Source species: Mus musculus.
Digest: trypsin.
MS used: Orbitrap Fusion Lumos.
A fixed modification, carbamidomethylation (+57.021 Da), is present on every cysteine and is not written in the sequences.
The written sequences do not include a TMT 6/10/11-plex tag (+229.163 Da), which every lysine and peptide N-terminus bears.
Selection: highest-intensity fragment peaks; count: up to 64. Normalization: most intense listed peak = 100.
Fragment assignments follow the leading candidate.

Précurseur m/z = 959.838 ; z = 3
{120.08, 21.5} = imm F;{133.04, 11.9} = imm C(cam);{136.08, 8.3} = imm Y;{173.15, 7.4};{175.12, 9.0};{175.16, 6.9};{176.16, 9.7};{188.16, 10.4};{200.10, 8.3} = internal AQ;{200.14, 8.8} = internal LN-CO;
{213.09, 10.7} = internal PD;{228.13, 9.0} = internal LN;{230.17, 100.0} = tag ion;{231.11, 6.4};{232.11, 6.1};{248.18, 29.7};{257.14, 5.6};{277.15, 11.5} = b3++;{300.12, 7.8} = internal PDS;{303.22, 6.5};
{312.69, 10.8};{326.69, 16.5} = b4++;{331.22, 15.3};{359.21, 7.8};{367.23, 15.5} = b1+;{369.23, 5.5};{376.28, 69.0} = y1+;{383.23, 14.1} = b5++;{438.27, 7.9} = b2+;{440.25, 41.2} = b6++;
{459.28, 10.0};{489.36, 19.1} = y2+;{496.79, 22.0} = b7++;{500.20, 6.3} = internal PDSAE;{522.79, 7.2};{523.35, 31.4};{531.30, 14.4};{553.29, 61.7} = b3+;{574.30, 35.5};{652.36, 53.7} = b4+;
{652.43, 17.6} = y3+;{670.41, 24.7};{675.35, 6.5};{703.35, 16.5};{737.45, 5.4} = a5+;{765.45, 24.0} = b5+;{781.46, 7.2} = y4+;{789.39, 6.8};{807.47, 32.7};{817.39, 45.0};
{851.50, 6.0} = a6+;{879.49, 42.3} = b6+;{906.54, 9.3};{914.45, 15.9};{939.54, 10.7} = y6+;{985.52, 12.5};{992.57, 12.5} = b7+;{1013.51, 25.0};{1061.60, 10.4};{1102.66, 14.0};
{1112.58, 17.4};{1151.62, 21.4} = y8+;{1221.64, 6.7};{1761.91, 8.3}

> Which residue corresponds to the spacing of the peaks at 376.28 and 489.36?
The two peaks differ by 113.08; this matches leucine or isoleucine (L/I), residue mass 113.08.

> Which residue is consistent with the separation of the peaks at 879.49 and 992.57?
Here the gap is 113.08, a match for leucine or isoleucine (L/I) with its residue mass of 113.08.

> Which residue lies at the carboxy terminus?
The residue is lysine (K).

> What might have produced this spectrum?
HADVLNLCVAQFEPDSAEYIK [0.99]

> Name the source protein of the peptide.
Small ribosomal subunit protein mS22 (Mrps22, Q9CXW2), residues 223 to 243.

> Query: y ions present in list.
y1, y2, y3, y4, y6 and y8.